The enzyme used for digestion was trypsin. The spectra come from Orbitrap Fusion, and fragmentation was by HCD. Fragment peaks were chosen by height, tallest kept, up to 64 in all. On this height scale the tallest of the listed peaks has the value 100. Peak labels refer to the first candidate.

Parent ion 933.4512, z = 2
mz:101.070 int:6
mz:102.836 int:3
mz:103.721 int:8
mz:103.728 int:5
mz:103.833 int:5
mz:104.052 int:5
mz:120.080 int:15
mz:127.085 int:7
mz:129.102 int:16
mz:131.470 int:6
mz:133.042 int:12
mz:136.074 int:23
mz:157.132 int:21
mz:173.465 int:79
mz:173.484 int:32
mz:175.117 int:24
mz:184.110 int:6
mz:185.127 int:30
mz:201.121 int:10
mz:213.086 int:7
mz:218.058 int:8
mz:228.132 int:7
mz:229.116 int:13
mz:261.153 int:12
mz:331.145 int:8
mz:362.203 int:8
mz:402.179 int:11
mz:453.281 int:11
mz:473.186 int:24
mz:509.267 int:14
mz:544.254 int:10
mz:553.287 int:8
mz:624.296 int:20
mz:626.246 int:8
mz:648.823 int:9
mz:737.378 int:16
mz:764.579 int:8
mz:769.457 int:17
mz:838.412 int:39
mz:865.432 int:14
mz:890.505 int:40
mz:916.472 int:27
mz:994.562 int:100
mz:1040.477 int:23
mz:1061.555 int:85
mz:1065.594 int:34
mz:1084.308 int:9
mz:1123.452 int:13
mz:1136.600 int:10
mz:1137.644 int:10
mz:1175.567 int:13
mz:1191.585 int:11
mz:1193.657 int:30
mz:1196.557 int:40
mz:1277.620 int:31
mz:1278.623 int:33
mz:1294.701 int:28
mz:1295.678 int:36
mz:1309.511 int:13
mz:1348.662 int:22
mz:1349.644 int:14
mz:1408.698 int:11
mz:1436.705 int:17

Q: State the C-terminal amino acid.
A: K, that is, lysine.

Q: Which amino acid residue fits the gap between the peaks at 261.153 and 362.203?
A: The step is 101.050; threonine (T) has residue mass 101.048 and matches it.

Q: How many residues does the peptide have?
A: Its length is 17 residues.

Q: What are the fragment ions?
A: 101.070 Imm-Q; 104.052 Imm-M; 120.080 Imm-F; 129.102 y1-H2O; 157.132 a2; 185.127 b2; 261.153 y2; 362.203 y3; 509.267 y4; 624.296 y5; 737.378 y6; 865.432 y7; 1061.555 y9; 1277.620 y11; 1278.623 y11 isotope; 1348.662 y12

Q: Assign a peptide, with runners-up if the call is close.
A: LAMDSASEPVQLDFTNK
Certainty: almost certain
Not ruled out: none in contention

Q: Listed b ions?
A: b2.